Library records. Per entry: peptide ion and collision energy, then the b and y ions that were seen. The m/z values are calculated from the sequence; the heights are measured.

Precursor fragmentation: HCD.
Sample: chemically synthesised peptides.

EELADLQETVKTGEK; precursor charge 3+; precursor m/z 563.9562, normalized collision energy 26
147.1128 [200] y1
259.0925 [1200] b2
434.2245 [300] y4
446.2427 [300] y8^2
510.2720 [1200] y9^2
562.3195 [300] y5
566.8140 [3000] y10^2
624.3275 [8398] y11^2
659.8461 [10000] y12^2
661.3879 [300] y6
716.3881 [4399] y13^2
762.4356 [600] y7
780.9094 [300] y14^2
891.4782 [1100] y8
1019.5367 [400] y9

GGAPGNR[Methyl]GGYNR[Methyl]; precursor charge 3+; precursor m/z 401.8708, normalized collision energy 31
115.0502 [500] b2
186.0873 [400] b3
189.1346 [500] y1
432.7254 [700] y7^2
461.2361 [8501] y8^2
509.7625 [10000] y9^2
523.2623 [100] y4
545.2811 [500] y10^2
580.2838 [700] y5

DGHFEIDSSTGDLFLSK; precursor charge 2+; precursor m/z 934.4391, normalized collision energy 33
147.1128 [1100] y1
234.1448 [3799] y2
310.1146 [10000] b3
347.2289 [2300] y3
457.1830 [3201] b4
494.2973 [2400] y4
586.2256 [5498] b5
607.3813 [1801] y5
631.2520 [800] b12^2
687.7941 [200] b13^2
699.3097 [2300] b6
722.4083 [400] y6
779.4298 [800] y7
814.3366 [1700] b7
848.4149 [700] y15^2
876.9256 [100] y16^2
880.4775 [800] y8
901.3687 [900] b8
967.5095 [800] y9
988.4007 [400] b9
1054.5415 [1899] y10
1089.4484 [400] b10
1169.5685 [2300] y11
1261.4967 [2400] b12
1282.6525 [1500] y12
1374.5808 [1200] b13
1411.6951 [1200] y13
1521.6492 [400] b14
1558.7635 [900] y14